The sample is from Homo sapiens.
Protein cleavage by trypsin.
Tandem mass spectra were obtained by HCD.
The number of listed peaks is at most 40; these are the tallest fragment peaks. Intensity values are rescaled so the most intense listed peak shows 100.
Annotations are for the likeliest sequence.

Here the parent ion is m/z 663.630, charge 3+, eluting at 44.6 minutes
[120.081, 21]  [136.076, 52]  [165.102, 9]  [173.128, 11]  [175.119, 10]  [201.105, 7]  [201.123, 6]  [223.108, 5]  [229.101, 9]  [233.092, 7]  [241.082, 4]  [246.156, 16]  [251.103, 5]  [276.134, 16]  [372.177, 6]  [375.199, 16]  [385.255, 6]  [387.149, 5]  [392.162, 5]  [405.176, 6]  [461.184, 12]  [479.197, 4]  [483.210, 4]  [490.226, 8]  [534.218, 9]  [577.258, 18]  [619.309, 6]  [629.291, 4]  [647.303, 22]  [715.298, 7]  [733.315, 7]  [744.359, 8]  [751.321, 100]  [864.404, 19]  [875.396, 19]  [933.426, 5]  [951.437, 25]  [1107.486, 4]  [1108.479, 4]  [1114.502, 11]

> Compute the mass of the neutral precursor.
1987.868 Da, which is the difference m/z − 1.00728 multiplied by 3.

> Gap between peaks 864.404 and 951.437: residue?
Gap: 87.033 | Match: serine (S) | Residue mass: 87.032

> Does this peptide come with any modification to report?
No, nothing to report.

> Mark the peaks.
ion	m/z
y1	175.119
y2	246.156
y3	375.199
y4	490.226
y5	577.258
y7	751.321
y8	864.404
y9	951.437
y10	1114.502
b2	276.134
b3	405.176
b4	534.218
b5	647.303
b6	744.359
b7	875.396
y7-H2O	733.315
y9-H2O	933.426
b5-H2O	629.291
b9-H2O	1107.486
a5	619.309
internal SL-CO	173.128
internal PM-CO	201.105
internal SL	201.123
internal YS-CO	223.108
internal PM	229.101
internal YS-H2O	233.092
internal YS	251.103
internal EEL	372.177
internal QEE	387.149
internal PMY	392.162
internal PMYS	479.197
imm. F	120.081
imm. Y	136.076

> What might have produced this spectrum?
#1 FQEELPMYSLSSSDEAR: high, 90%

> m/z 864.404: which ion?
You are looking at y8 at m/z 864.404, which corresponds to the last 8 residues (LSSSDEAR), charge 1+.